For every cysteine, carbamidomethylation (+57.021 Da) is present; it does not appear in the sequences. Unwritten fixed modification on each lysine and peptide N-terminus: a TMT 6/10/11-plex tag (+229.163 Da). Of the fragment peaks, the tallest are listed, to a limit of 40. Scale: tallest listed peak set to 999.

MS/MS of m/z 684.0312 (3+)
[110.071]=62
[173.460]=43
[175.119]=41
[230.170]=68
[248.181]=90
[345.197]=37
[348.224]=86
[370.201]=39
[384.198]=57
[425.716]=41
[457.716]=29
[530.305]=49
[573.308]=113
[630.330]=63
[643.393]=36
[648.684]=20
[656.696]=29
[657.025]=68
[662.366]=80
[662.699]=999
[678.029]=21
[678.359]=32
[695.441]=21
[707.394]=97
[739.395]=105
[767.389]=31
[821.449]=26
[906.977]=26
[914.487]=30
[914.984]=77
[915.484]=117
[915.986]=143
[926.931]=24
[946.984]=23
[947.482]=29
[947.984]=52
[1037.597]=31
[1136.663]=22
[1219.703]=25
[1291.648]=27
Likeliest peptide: DIDGHM(+15.99)VNLDKYR, near certain
Chemical formula: C83[13C]8H146N22[15N]2O27S; Calculated mass: 2049.0719 Da; Intensity explained: 65%; Bonds covered: 8 of 12; Organism: Homo sapiens; Neutral mass: 2049.072 Da; Residues whose order the peaks leave open: I2-D3, N8-D10, K11-Y12
Identified fragments: 662.699 precursor-CH4SO³⁺; 573.308 b3; 739.395 y10²⁺; 707.394 y10-CH4SO²⁺; 348.224 y3²⁺; 230.170 intact tag; 630.330 b4; 110.071 immonium H; 384.198 b5²⁺; 175.119 y1; 345.197 b1; 678.359 precursor-NH3³⁺; 767.389 b5; 1037.597 y6; 457.716 b6²⁺; 1291.648 b10-CH4SO; 1219.703 y8-CH4SO; 1136.663 y7; 695.441 y3; 678.029 precursor-H2O³⁺

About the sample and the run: The sample comes from Homo sapiens. Sample details: material: sperm from semen; clinical group: normal. The protein sample was treated with trypsin for digestion. The instrument in this experiment was Orbitrap Fusion; ions were fragmented by HCD.